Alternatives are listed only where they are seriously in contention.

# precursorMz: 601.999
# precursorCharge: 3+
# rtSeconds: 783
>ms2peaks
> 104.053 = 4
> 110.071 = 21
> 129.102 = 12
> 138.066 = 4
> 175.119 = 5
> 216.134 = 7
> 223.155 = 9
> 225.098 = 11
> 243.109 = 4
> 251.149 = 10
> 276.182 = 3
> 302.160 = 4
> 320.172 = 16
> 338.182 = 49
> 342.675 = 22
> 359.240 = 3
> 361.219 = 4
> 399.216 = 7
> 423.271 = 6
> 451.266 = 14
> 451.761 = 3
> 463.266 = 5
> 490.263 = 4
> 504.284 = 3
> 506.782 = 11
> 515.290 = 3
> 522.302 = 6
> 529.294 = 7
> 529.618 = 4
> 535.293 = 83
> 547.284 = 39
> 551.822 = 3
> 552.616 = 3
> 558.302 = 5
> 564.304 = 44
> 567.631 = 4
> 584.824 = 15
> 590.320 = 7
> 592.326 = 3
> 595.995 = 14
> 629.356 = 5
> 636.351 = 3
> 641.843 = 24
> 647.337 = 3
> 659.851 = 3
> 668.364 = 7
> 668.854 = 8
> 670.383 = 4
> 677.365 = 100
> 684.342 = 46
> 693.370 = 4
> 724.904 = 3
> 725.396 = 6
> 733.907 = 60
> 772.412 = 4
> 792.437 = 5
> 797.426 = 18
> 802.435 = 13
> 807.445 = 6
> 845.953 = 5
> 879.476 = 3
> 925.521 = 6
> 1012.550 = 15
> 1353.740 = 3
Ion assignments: 175.12 (y1 +R), 361.22 (y3 +VS), 490.26 (y4 +E), 547.28 (y5 +G), 684.34 (y6 +H), 342.68 (y6^2), 797.43 (y7 +L), 399.22 (y7^2), 925.52 (y8 +K), 463.27 (y8^2), 1012.55 (y9 +S), 506.78 (y9^2), 584.82 (y11^2 +GV), 641.84 (y12^2 +N), 677.37 (y13^2 +A), 733.91 (y14^2 +I), 802.44 (y15^2 +H), 535.29 (y15^3), 845.95 (y16^2 +S), 564.30 (y16^3), 338.18 (b3 +LSH), 451.27 (b4 +I), 522.30 (b5 +A), 636.35 (b6 +N), 693.37 (b7 +G), 792.44 (b8 +V), 879.48 (b9 +S), 504.28 (b10^2 +K), 629.36 (b12^2 +LH), 668.36 (y13-H2O^2), 668.85 (y13-NH3^2), 724.90 (y14-H2O^2), 725.40 (y14-NH3^2), 320.17 (b3-H2O), 551.82 (b11-H2O^2), 423.27 (a4), 596.00 (p-H2O^3), 216.13 (internal SK), 223.16 (internal HI-CO), 225.10 (internal SH), 243.11 (internal ANG), 251.15 (internal HI), 110.07 (imm H)
Candidate: LSHIANGVSKLHGEVSR
Certainty: 99%
Mods: none; Elemental formula: C77H130N26O24; Theoretical neutral mass: 1802.9751 Da; Intensity explained: 89%; Bond coverage: 15 of 16; Organism: Akkermansia muciniphila; Observed mass: 1802.975 Da; Order taken from the database: V15-S16

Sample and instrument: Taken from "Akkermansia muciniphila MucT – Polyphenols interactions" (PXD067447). Sampled organism(s): Akkermansia muciniphila ATCC BAA-835. Digestion of the proteins employed trypsin. The measurements used Orbitrap Exploris 480 as the mass spectrometer and HCD for fragmentation.